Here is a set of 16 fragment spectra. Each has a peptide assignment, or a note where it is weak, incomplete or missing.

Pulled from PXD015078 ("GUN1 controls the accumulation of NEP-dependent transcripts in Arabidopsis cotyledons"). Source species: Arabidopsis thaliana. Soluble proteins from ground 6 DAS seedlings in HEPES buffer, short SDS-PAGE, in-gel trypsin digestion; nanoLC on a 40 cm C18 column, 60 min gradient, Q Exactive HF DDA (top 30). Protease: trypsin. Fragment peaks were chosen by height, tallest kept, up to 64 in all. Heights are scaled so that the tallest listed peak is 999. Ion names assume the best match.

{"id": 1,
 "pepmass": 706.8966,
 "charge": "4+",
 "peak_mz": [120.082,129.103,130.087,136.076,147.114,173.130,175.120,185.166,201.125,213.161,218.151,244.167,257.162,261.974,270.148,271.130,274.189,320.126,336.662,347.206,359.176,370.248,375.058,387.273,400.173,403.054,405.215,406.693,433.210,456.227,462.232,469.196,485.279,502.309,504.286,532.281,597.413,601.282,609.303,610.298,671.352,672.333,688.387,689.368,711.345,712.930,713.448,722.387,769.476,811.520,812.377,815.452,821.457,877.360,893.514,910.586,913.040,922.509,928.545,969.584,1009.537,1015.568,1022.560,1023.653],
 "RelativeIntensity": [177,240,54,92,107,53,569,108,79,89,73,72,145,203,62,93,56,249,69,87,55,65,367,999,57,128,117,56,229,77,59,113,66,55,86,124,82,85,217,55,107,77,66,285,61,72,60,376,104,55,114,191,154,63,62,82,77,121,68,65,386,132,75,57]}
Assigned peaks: 147.114 is y1, 244.167 is y2, 597.413 is y5, 811.520 is y7, 910.586 is y8, 1023.653 is y9, 712.930 is y13²⁺, 769.476 is y14²⁺, 913.040 is y17²⁺, 359.176 is b3, 601.282 is b5, 129.103 is y1-H2O, 130.087 is y1-NH3, 812.377 is b8-H2O
Putative peptide: C(+71.04)ALQNAASVAGMVLTTQAIVVDKPKPK
Match probability: 0.40
Other candidates: none found
Observed mass: 2823.557 Da

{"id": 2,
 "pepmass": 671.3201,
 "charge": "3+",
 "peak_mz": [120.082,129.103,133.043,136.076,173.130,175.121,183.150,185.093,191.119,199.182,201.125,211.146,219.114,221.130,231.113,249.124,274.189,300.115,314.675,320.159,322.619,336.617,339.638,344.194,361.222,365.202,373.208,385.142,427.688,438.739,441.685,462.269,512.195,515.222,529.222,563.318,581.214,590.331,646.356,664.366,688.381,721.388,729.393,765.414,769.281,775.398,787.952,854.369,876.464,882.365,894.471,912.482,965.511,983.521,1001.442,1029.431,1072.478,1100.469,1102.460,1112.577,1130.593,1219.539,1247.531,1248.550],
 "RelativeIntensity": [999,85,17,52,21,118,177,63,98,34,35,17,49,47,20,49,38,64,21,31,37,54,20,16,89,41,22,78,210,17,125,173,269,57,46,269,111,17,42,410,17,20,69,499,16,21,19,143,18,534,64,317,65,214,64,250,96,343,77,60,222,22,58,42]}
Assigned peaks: 175.121 is y1, 274.189 is y2, 361.222 is y3, 462.269 is y4, 563.318 is y5, 664.366 is y6, 765.414 is y7, 912.482 is y8, 983.521 is y9, 1130.593 is y10, 300.115 is b2, 512.195 is b4, 336.617 is b5²⁺, 769.281 is b6, 385.142 is b6²⁺, 882.365 is b7, 441.685 is b7²⁺, 1029.431 is b8, 515.222 is b8²⁺, 1100.469 is b9, 1247.531 is b10, 344.194 is y3-NH3, 646.356 is y6-H2O, 894.471 is y8-H2O, 965.511 is y9-H2O, 1112.577 is y10-H2O, 854.369 is a7, 1001.442 is a8, 1072.478 is a9, 1219.539 is a10, 183.150 is PI-CO internal, 191.119 is FA-CO internal, 211.146 is PI internal, 219.114 is FA internal, 221.130 is FT-CO internal, 231.113 is FT-H2O internal, 249.124 is FT internal, 529.222 is RPDC(+57.02) internal, 120.082 is imm. F, 133.043 is imm. C(cam)
Putative peptide: C(+39.99)RPDC(+57.02)PIFAFTTTTSVR
Match probability: 0.75
Other candidates: none found
Observed mass: 2010.938 Da

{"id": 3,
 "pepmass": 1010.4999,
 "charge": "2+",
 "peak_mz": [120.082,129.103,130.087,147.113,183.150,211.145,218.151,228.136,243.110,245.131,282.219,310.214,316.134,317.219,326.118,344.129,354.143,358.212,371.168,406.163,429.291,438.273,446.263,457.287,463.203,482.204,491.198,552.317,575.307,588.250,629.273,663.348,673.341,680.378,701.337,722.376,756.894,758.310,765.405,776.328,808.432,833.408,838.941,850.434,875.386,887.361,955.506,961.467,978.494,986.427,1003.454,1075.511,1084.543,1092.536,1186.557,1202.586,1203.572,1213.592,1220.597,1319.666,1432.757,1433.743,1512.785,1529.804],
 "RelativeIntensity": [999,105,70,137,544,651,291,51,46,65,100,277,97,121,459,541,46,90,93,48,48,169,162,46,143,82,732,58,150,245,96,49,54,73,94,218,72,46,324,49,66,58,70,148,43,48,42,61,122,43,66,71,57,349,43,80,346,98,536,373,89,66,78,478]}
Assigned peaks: 147.113 is y1, 218.151 is y2, 317.219 is y3, 446.263 is y4, 575.307 is y5, 722.376 is y6, 850.434 is y7, 978.494 is y8, 1092.536 is y9, 1220.597 is y10, 1319.666 is y11, 1432.757 is y12, 1529.804 is y13, 765.405 is y13²⁺, 838.941 is y14²⁺, 344.129 is b3, 491.198 is b4, 588.250 is b5, 701.337 is b6, 129.103 is y1-H2O, 130.087 is y1-NH3, 833.408 is y7-NH3, 961.467 is y8-NH3, 1075.511 is y9-NH3, 1202.586 is y10-H2O, 1203.572 is y10-NH3, 1512.785 is y13-NH3, 756.894 is y13-NH3²⁺, 326.118 is b3-H2O, 316.134 is a3, 463.203 is a4, 673.341 is a6, 183.150 is PL-CO internal, 211.145 is PL internal, 228.136 is VQ internal, 243.110 is QN internal, 245.131 is FP internal, 310.214 is PLV internal, 358.212 is FPL internal, 371.168 is QNQ internal, 406.163 is FEE internal, 438.273 is PLVQ internal, 552.317 is PLVQN internal, 680.378 is PLVQNQ internal, 120.082 is imm. F
Putative peptide: C(+39.99)TVFPLVQNQQFEEVAK
Match probability: 0.70
Other candidates: none found
Observed mass: 2018.985 Da

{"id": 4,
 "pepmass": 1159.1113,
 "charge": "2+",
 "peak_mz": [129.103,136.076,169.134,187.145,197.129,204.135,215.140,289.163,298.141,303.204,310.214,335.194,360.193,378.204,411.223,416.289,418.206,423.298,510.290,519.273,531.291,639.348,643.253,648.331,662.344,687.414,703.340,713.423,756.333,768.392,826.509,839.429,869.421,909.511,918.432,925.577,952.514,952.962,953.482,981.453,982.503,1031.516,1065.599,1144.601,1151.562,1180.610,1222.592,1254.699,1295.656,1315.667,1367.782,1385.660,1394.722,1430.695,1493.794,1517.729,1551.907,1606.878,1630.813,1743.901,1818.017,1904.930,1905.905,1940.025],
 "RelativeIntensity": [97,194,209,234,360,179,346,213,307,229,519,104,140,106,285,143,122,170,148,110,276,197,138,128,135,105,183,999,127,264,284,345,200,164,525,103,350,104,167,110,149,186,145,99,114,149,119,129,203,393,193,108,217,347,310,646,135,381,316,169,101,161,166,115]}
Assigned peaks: 289.163 is y3, 418.206 is y4, 531.291 is y5, 703.340 is y7, 918.432 is y9, 1031.516 is y10, 1144.601 is y11, 1315.667 is y13, 1430.695 is y14, 1517.729 is y15, 1630.813 is y16, 1743.901 is y17, 1940.025 is y19, 215.140 is b2, 378.204 is b3, 687.414 is b6, 197.129 is b2-H2O, 360.193 is b3-H2O, 187.145 is a2, 310.214 is PVL internal, 423.298 is PVLL internal, 136.076 is imm. Y
Putative peptide: TLYPVLLSN(+0.98)GNLISQGDIEGGR
Match probability: 0.99
Other candidates: none found
Mass error: +5.1 ppm
Observed mass: 2316.208 Da

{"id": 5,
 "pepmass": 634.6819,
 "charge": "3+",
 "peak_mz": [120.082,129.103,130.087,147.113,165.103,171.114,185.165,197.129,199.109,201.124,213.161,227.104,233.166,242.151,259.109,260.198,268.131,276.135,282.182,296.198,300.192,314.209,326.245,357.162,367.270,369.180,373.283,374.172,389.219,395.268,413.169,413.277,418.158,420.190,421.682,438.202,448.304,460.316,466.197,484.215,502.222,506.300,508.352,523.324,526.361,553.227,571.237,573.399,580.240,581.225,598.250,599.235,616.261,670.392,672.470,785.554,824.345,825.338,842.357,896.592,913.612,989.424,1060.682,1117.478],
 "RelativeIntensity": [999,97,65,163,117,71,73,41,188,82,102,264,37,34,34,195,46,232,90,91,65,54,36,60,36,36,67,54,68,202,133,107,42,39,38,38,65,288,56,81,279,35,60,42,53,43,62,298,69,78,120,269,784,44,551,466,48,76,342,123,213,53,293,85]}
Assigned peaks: 147.113 is y1, 260.198 is y2, 373.283 is y3, 460.316 is y4, 573.399 is y5, 672.470 is y6, 785.554 is y7, 913.612 is y8, 1060.682 is y9, 199.109 is b2, 502.222 is b5, 616.261 is b6, 842.357 is b8, 989.424 is b9, 1117.478 is b10, 129.103 is y1-H2O, 130.087 is y1-NH3, 896.592 is y8-NH3, 448.304 is y8-H2O²⁺, 268.131 is b3-H2O, 369.180 is b4-H2O, 598.250 is b6-H2O, 599.235 is b6-NH3, 824.345 is b8-H2O, 825.338 is b8-NH3, 171.114 is a2, 185.165 is IV-CO internal, 201.124 is LS internal, 213.161 is IV internal, 227.104 is PE internal, 242.151 is QI internal, 276.135 is FQ internal, 282.182 is VLS-H2O internal, 296.198 is LSI-H2O internal, 300.192 is VLS internal, 314.209 is LSI internal, 326.245 is IVL internal, 374.172 is PEF internal, 389.219 is FQI internal, 413.277 is IVLS internal, 418.158 is STDN internal, 120.082 is imm. F
Putative peptide: PTSTDNPEFQIVLSIIK
Match probability: 0.99
Other candidates: none found
Mass error: +4.9 ppm
Observed mass: 1901.024 Da

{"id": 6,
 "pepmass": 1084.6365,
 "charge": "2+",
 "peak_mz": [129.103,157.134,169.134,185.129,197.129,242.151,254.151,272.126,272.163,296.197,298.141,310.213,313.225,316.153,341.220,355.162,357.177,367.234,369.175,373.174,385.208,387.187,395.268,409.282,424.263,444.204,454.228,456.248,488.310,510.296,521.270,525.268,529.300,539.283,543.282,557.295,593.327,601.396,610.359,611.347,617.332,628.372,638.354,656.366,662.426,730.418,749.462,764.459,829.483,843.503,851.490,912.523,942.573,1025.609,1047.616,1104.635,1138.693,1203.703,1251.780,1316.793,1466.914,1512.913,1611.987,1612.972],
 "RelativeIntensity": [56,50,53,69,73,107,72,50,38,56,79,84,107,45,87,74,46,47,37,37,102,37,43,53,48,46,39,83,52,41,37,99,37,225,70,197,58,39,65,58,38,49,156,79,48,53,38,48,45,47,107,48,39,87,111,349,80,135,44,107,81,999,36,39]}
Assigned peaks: 488.310 is y4, 601.396 is y5, 764.459 is y6, 851.490 is y7, 1047.616 is y9, 1104.635 is y10, 1203.703 is y11, 1316.793 is y12, 1512.913 is y14, 1611.987 is y15, 185.129 is b2, 242.151 is b3, 341.220 is b4, 456.248 is b5, 557.295 is b6, 656.366 is b7, 129.103 is y1-H2O, 539.283 is b6-H2O, 638.354 is b7-H2O, 157.134 is a2, 313.225 is a4, 529.300 is a6, 628.372 is a7, 169.134 is VP-CO internal, 197.129 is VP internal, 254.151 is VGP internal, 272.126 is GVD internal, 296.197 is VPV internal, 298.141 is VDT-H2O internal, 310.213 is PVL internal, 316.153 is VDT internal, 367.234 is LVGP internal, 373.174 is GVDT internal, 385.208 is LGVD internal, 409.282 is VPVL internal
Putative peptide: ALGVDTVPVLVGPVSYLLLS(+27.99)K
Match probability: 0.85
Other candidates: none found
Mass error: +3.7 ppm
Observed mass: 2167.258 Da

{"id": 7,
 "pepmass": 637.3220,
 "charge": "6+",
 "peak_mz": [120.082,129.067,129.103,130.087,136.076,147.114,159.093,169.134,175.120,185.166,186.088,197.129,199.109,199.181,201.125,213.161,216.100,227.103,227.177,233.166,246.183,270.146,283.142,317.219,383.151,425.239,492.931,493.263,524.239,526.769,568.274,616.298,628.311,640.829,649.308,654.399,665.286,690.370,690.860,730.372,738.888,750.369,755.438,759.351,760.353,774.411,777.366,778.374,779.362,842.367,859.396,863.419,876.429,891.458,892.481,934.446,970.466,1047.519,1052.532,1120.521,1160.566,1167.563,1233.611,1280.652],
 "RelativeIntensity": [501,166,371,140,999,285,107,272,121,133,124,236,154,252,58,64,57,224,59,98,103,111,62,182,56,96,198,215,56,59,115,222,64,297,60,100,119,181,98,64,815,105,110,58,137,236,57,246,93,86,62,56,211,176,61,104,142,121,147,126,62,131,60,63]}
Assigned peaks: 147.114 is y1, 246.183 is y2, 317.219 is y3, 654.399 is y6, 755.438 is y7, 1052.532 is y9, 526.769 is y9²⁺, 1167.563 is y10, 1280.652 is y11, 640.829 is y11²⁺, 690.370 is y12²⁺, 738.888 is y13²⁺, 492.931 is y13³⁺, 774.411 is y14²⁺, 628.311 is y17³⁺, 970.466 is y18²⁺, 129.067 is b2, 649.308 is b7, 777.366 is b8, 876.429 is b9, 129.103 is y1-H2O, 130.087 is y1-NH3, 730.372 is y13-NH3²⁺, 759.351 is b8-H2O, 859.396 is b9-NH3, 169.134 is PV-CO internal, 185.166 is VI-CO internal, 186.088 is AN internal, 197.129 is PV internal, 199.181 is II-CO internal, 213.161 is VI internal, 216.100 is SQ internal, 227.177 is II internal, 283.142 is PGQ internal, 383.151 is MNH internal, 425.239 is PVLD internal, 568.274 is PGQIGN(+0.98) internal, 120.082 is imm. F, 136.076 is imm. Y, 493.263 is y13³⁺ M+1
Putative peptide: GAANFTSQVIIMNHPGQIGN(+0.98)GYAPVLDC(+57.02)HTSHIAVK
Match probability: 0.85
Other candidates: none found
Mass error: +5.6 ppm
Observed mass: 3817.888 Da

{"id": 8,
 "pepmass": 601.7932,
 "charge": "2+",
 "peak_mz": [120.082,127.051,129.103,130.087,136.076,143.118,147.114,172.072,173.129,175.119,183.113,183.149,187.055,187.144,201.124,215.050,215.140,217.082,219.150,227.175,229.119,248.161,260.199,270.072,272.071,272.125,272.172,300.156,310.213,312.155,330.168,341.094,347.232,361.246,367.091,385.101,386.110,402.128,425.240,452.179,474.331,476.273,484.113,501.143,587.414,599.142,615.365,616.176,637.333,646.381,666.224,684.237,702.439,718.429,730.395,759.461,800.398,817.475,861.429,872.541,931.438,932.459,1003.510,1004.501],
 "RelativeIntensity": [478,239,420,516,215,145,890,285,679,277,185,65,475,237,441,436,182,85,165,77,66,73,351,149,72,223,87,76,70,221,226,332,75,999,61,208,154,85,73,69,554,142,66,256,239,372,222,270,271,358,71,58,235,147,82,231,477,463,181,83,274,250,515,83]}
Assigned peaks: 147.114 is y1, 260.199 is y2, 361.246 is y3, 474.331 is y4, 587.414 is y5, 702.439 is y6, 817.475 is y7, 215.050 is b2, 272.071 is b3, 386.110 is b4, 501.143 is b5, 616.176 is b6, 129.103 is y1-H2O, 130.087 is y1-NH3, 484.113 is b5-NH3, 599.142 is b6-NH3, 187.055 is a2, 402.128 is GNDD internal
Putative peptide: C(+39.99)AGNDDIITIK
Match probability: 0.75
Other candidates: none found
Observed mass: 1201.572 Da

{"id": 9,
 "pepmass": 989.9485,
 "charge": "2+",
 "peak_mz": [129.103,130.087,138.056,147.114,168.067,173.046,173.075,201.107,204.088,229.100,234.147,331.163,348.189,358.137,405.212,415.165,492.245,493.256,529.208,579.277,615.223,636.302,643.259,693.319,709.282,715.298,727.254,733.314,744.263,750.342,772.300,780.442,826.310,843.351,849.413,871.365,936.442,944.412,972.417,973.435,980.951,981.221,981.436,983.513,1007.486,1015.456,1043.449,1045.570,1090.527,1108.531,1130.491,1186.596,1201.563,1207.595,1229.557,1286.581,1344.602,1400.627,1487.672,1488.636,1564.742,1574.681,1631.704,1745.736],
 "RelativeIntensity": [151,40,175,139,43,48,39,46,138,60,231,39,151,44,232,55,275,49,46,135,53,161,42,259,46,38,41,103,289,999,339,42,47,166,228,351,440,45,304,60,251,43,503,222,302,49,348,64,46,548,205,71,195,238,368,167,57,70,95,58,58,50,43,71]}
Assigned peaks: 147.114 is y1, 234.147 is y2, 348.189 is y3, 405.212 is y4, 492.245 is y5, 579.277 is y6, 636.302 is y7, 693.319 is y8, 750.342 is y9, 849.413 is y10, 936.442 is y11, 1007.486 is y12, 1108.531 is y13, 1207.595 is y14, 1564.742 is y17, 415.165 is b4, 529.208 is b5, 643.259 is b6, 772.300 is b7, 871.365 is b8, 972.417 is b9, 1043.449 is b10, 1130.491 is b11, 1229.557 is b12, 1286.581 is b13, 1400.627 is b15, 1487.672 is b16, 1574.681 is b17, 1631.704 is b18, 1745.736 is b19, 129.103 is y1-H2O, 130.087 is y1-NH3, 331.163 is y3-NH3, 733.314 is y9-NH3, 1090.527 is y13-H2O, 229.100 is b2-H2O, 1015.456 is a10, 1201.563 is a12, 980.951 is prec-H2O²⁺, 981.436 is prec-NH3²⁺, 358.137 is NNE internal
Putative peptide: M(+15.99)VGE(-18.01)NNEVTASVGGGSSGNSK
Match probability: 0.80
Other candidates: none found
Observed mass: 1977.882 Da

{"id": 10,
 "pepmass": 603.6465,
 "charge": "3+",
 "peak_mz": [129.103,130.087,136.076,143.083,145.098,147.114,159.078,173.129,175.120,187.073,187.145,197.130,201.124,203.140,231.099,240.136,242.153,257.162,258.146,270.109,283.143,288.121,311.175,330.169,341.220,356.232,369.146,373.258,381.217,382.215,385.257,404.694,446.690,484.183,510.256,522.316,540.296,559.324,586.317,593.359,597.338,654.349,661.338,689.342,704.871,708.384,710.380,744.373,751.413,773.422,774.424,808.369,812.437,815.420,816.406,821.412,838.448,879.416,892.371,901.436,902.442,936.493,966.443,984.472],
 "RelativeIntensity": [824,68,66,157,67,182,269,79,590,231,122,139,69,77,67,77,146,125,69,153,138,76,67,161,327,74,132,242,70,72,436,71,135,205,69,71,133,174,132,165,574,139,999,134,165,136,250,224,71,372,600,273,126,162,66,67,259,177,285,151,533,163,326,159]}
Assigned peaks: 175.120 is y1, 385.257 is y3, 522.316 is y4, 593.359 is y5, 708.384 is y6, 936.493 is y8, 654.349 is y11²⁺, 704.871 is y12²⁺, 187.073 is b2, 288.121 is b3, 838.448 is y15-H2O²⁺, 270.109 is b3-H2O, 984.472 is b9-H2O, 159.078 is a2
Putative peptide: N(+0.98)ATLTNEKEVDAHPIR
Match probability: 0.50
Other candidates: N(+0.98)ATLTNEKEVDAHPLR, probability 0.50
The I/L forms fit the peaks equally well.
Observed mass: 1807.918 Da

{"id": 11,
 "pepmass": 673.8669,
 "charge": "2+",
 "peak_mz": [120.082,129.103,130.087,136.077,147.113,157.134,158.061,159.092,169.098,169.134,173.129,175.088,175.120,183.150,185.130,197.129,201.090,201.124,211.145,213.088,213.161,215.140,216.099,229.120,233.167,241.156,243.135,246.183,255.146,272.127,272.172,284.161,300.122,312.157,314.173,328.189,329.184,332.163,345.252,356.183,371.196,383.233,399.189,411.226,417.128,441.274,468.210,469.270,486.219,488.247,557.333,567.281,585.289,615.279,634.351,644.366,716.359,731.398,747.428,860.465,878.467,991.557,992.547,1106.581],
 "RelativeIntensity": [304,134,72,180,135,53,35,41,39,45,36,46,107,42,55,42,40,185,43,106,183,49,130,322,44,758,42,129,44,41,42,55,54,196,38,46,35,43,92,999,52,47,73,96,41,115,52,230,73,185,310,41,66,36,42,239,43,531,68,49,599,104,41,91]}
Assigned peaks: 147.113 is y1, 246.183 is y2, 345.252 is y3, 557.333 is y5, 644.366 is y6, 731.398 is y7, 878.467 is y8, 991.557 is y9, 1106.581 is y10, 241.156 is b2, 356.183 is b3, 469.270 is b4, 129.103 is y1-H2O, 130.087 is y1-NH3, 314.173 is y6-NH3²⁺, 860.465 is y8-H2O, 213.161 is a2, 328.189 is a3, 441.274 is a4, 201.124 is ID-CO internal, 213.088 is PD internal, 229.120 is ID internal, 272.127 is SSP internal, 300.122 is SPD internal, 312.157 is PDV internal, 399.189 is SPDV internal, 411.226 is PDVV internal, 120.082 is imm. F
Putative peptide: (+27.99)-VIDLFSSPDVVK
Match probability: 0.85
Other candidates: none found
Mass error: +4.7 ppm
Observed mass: 1345.719 Da

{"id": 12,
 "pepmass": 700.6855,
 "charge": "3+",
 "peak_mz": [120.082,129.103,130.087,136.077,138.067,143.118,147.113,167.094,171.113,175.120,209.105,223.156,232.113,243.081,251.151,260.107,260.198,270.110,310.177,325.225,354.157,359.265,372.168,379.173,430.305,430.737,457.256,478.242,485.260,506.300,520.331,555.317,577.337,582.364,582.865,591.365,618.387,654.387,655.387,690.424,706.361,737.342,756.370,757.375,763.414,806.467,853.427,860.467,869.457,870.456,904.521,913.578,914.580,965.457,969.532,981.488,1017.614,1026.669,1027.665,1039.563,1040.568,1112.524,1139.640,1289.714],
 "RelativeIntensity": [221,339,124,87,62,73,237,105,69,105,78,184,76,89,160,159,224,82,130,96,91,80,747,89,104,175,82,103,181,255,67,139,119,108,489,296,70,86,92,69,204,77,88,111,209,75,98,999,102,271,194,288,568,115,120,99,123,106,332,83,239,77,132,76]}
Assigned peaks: 175.120 is y1, 520.331 is y4, 591.365 is y5, 763.414 is y7, 860.467 is y8, 430.737 is y8²⁺, 260.107 is b2, 737.342 is b6, 965.457 is b8, 1112.524 is b9, 232.113 is a2, 270.110 is PGD internal, 379.173 is PSH(+57.02) internal, 478.242 is PSH(+57.02)V internal, 120.082 is imm. F
Putative peptide: VC(+57.02)PSH(+57.02)VLDFQPGDAFVVR
Match probability: 0.70
Other candidates: none found
Observed mass: 2099.035 Da

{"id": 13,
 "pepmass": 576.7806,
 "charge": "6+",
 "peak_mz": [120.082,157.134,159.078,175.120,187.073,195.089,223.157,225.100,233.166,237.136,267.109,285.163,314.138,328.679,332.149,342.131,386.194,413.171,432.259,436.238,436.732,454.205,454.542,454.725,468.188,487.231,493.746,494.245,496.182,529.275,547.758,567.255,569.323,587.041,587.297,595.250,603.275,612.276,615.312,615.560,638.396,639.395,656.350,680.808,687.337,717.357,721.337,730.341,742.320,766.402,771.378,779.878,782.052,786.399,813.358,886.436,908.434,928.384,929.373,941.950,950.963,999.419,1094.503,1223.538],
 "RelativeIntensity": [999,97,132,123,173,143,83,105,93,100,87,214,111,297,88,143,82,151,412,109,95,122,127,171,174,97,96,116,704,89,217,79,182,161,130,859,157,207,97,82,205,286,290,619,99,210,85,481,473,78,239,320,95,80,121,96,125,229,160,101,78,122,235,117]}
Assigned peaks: 175.120 is y1, 432.259 is y4, 569.323 is y5, 285.163 is y5²⁺, 656.350 is y6, 328.679 is y6²⁺, 771.378 is y7, 386.194 is y7²⁺, 908.434 is y8, 454.725 is y8²⁺, 1094.503 is y10, 547.758 is y10²⁺, 1223.538 is y11, 612.276 is y11²⁺, 680.808 is y12²⁺, 454.205 is y12³⁺, 730.341 is y13²⁺, 487.231 is y13³⁺, 779.878 is y14²⁺, 886.436 is y16²⁺, 717.357 is y19³⁺, 782.052 is y21³⁺, 496.182 is b4, 595.250 is b5, 742.320 is b6, 813.358 is b7, 928.384 is b8, 999.419 is b9, 603.275 is y11-H2O²⁺, 721.337 is y13-H2O²⁺, 941.950 is y17-NH3²⁺, 468.188 is a4, 567.255 is a5, 159.078 is AD-CO internal, 187.073 is AD internal, 195.089 is GH internal, 225.100 is SH internal, 237.136 is HV internal, 267.109 is HE internal, 332.149 is GHH internal, 120.082 is imm. F, 454.542 is y12³⁺ M+1
Putative peptide: (+27.99)-SENHVFADAIGHHIQNVVVHEGEHDSHGSIR
Match probability: 0.75
Other candidates: S(+27.99)ENHVFADAIGHHIQNVVVHEGEHDSHGSIR, probability 0.10
The fragments leave the site open.
Organism: Arabidopsis thaliana
Observed mass: 3454.640 Da

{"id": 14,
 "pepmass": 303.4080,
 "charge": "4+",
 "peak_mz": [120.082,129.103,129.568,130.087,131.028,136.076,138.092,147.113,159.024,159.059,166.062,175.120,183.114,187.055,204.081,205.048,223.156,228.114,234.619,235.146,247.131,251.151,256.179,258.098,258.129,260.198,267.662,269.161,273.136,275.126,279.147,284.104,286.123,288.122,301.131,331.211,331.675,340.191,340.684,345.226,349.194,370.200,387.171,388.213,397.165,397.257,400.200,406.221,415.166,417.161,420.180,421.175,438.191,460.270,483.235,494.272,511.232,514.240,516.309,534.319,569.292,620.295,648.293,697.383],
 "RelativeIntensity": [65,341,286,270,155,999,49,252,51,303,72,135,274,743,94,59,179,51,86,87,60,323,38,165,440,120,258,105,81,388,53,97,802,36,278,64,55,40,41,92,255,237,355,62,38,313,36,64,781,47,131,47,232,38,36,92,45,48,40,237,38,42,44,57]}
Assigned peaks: 147.113 is y1, 260.198 is y2, 397.257 is y3, 534.319 is y4, 267.662 is y4²⁺, 697.383 is y5, 349.194 is y5²⁺, 415.166 is b4, 514.240 is b5, 129.103 is y1-H2O, 130.087 is y1-NH3, 516.309 is y4-H2O, 340.684 is y5-NH3²⁺, 187.055 is b2-H2O, 286.123 is b3-H2O, 387.171 is a4, 223.156 is HL-CO internal, 247.131 is HH-CO internal, 251.151 is HL internal, 273.136 is YH-CO internal, 275.126 is HH internal, 301.131 is YH internal, 388.213 is HHL internal, 400.200 is VYH internal, 438.191 is YHH internal, 511.232 is E(-18.01)VYH internal, 136.076 is imm. Y
Putative peptide: M(+15.99)GVE(-18.01)VYHHLK
Match probability: 0.25
Other candidates: none found
Observed mass: 1209.603 Da

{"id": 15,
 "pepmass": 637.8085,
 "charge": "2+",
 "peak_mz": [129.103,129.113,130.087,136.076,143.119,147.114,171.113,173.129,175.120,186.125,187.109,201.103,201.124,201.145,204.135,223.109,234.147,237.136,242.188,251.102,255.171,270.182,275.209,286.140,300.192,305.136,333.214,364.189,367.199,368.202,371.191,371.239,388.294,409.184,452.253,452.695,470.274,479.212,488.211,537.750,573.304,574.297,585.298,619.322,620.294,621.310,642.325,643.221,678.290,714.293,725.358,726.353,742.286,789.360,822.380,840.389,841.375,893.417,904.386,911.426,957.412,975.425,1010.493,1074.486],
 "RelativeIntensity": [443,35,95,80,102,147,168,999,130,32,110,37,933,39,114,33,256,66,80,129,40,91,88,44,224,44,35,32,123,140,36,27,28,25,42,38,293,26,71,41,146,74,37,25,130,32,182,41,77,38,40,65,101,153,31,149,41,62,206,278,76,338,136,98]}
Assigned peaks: 147.114 is y1, 234.147 is y2, 333.214 is y3, 470.274 is y4, 585.298 is y5, 642.325 is y6, 789.360 is y7, 904.386 is y8, 452.695 is y8²⁺, 975.425 is y9, 488.211 is y9²⁺, 1074.486 is y10, 537.750 is y10²⁺, 201.124 is b2, 300.192 is b3, 129.103 is y1-H2O, 130.087 is y1-NH3, 725.358 is y7-CH4SO, 840.389 is y8-CH4SO, 911.426 is y9-CH4SO, 957.412 is y9-H2O, 479.212 is y9-H2O²⁺, 1010.493 is y10-CH4SO, 173.129 is a2, 143.119 is VA-CO internal, 171.113 is VA internal, 187.109 is VS internal, 237.136 is HV internal, 286.140 is VAD internal, 409.184 is GN(+0.98)HV internal
Putative peptide: SLVADM(+15.99)GN(+0.98)HVSK
Match probability: 0.99
Other candidates: none found
Mass error: +4.1 ppm
Observed mass: 1273.602 Da

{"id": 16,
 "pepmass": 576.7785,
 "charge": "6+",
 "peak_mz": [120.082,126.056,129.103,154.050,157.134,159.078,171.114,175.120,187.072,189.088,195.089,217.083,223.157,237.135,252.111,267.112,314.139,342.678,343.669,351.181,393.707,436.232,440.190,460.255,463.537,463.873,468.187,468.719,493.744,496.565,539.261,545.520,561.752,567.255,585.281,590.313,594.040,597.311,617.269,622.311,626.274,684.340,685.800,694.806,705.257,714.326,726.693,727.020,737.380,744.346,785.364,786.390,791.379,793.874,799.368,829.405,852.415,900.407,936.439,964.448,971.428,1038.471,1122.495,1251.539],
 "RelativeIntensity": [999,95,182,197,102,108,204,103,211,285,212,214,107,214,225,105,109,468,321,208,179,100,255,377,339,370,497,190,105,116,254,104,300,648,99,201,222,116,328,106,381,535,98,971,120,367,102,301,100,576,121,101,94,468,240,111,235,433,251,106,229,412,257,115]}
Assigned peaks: 175.120 is y1, 460.255 is y4, 597.311 is y5, 684.340 is y6, 342.678 is y6²⁺, 799.368 is y7, 936.439 is y8, 468.719 is y8²⁺, 1122.495 is y10, 561.752 is y10²⁺, 1251.539 is y11, 626.274 is y11²⁺, 694.806 is y12²⁺, 463.537 is y12³⁺, 744.346 is y13²⁺, 496.565 is y13³⁺, 793.874 is y14²⁺, 964.448 is y17²⁺, 726.693 is y19³⁺, 791.379 is y21³⁺, 217.083 is b2, 468.187 is b4, 567.255 is b5, 714.326 is b6, 785.364 is b7, 971.428 is b9, 617.269 is y11-H2O²⁺, 685.800 is y12-H2O²⁺, 189.088 is a2, 440.190 is a4, 539.261 is a5, 159.078 is AD-CO internal, 171.114 is IG internal, 187.072 is AD internal, 195.089 is GH internal, 237.135 is HV internal, 252.111 is NH internal, 267.112 is HE internal, 351.181 is NHV internal, 120.082 is imm. F, 463.873 is y12³⁺ M+1
Putative peptide: SENHVFADAIGHHIQNVVVHEGEHDSHGS(+27.99)IR
Match probability: 0.85
Other candidates: none found
Mass error: +3.5 ppm
Organism: Arabidopsis thaliana
Observed mass: 3454.627 Da